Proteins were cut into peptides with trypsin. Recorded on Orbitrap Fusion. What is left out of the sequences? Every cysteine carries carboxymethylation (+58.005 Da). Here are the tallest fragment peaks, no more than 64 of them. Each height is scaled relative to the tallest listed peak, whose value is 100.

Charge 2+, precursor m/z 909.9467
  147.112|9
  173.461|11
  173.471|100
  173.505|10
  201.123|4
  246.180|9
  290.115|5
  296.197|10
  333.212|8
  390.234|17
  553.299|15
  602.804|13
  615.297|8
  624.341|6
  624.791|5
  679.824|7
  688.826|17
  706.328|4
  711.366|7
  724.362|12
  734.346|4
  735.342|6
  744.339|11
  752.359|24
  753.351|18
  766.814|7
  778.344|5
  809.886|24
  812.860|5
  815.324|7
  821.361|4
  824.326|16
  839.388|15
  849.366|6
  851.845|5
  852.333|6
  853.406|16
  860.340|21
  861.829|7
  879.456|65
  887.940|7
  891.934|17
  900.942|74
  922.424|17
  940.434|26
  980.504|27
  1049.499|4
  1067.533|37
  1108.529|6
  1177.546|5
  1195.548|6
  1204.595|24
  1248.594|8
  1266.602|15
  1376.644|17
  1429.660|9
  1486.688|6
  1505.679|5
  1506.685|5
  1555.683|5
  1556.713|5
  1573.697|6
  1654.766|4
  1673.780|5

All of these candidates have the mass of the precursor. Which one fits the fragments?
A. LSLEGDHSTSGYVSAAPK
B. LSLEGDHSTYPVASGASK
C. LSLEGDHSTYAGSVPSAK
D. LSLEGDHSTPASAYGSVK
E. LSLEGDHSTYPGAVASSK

LSLEGDHSTPASAYGSVK, choice D. Per candidate, the matched b and y ions number 17 for A, 17 for B, 17 for C, 29 for D and 17 for E.

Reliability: very high, 99%
Annotated peaks: 147.112 y1 | 201.123 b2 | 246.180 y2 | 296.197 b3-H2O | 333.212 y3 | 390.234 y4 | 553.299 y5 | 602.804 y12++ | 615.297 b6 | 624.341 y6 | 624.791 b13-H2O++ | 679.824 y14-H2O++ | 688.826 y14++ | 706.328 b14-H2O++ | 711.366 y7 | 724.362 a7 | 734.346 b7-H2O | 744.339 y15-H2O++ | 752.359 b7 | 753.351 y15++ | 778.344 b16-H2O++ | 809.886 y16++ | 839.388 b8 | 853.406 y17++ | 879.456 y9 | 900.942 parent-H2O++ | 922.424 b9-H2O | 940.434 b9 | 980.504 y10 | 1067.533 y11 | 1108.529 b11 | 1177.546 b12-H2O | 1195.548 b12 | 1204.595 y12 | 1248.594 b13-H2O | 1266.602 b13 | 1376.644 y14 | 1429.660 b14 | 1486.688 b15 | 1505.679 y15 | 1506.685 y15 M+1 | 1555.683 b16-H2O | 1573.697 b16 | 1654.766 b17-H2O